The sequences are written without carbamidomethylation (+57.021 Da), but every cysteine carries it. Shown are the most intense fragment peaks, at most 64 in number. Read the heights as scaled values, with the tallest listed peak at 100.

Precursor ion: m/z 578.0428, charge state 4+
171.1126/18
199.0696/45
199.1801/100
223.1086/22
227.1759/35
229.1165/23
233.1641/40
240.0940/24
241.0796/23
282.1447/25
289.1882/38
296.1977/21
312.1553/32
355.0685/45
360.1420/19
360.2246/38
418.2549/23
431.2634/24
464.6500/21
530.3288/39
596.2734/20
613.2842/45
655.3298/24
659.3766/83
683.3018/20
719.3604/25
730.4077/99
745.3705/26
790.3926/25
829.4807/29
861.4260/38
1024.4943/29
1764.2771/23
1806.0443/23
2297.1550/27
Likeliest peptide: FIVGPCAVESYEQVAEVAAAAK
Confidence: very likely
Error: +0.5 ppm | From protein: Protein AroA(G) (aroA, P39912) | Taxon: Bacillus subtilis | Order taken from the database: F1-V3, G4-A7, V8-Q13, A20-K22
Explained peaks: 289.1882 -> y3 +AAK, 431.2634 -> y5 +AA, 530.3288 -> y6 +V, 659.3766 -> y7 +E, 730.4077 -> y8 +A, 829.4807 -> y9 +V, 360.2246 -> b3 +FIV, 745.3705 -> b7, 233.1641 -> a2

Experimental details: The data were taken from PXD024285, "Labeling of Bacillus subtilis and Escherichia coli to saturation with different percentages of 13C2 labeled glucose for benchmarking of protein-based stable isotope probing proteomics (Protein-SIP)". The study's record names Escherichia coli and Bacillus subtilis subsp. subtilis 6051-HGW. Cell pellets lysed in SDS/DTT buffer at 95 °C, FASP tryptic digestion; 400-800 ng peptides on C18 precolumn and 50 cm PepMap C18 column, 140 min gradient, Q Exactive Plus, MS1 resolution 70,000, data-dependent MS/MS. The sample: strain: ATCC 6051; material: cells; medium: Bacillus minimal medium with glucose; treatment: glucose-2-13C labeling; dose: 0% 13C2 glucose (natural abundance). Protein cleavage by trypsin. Which instrument and fragmentation? Q Exactive Plus and HCD.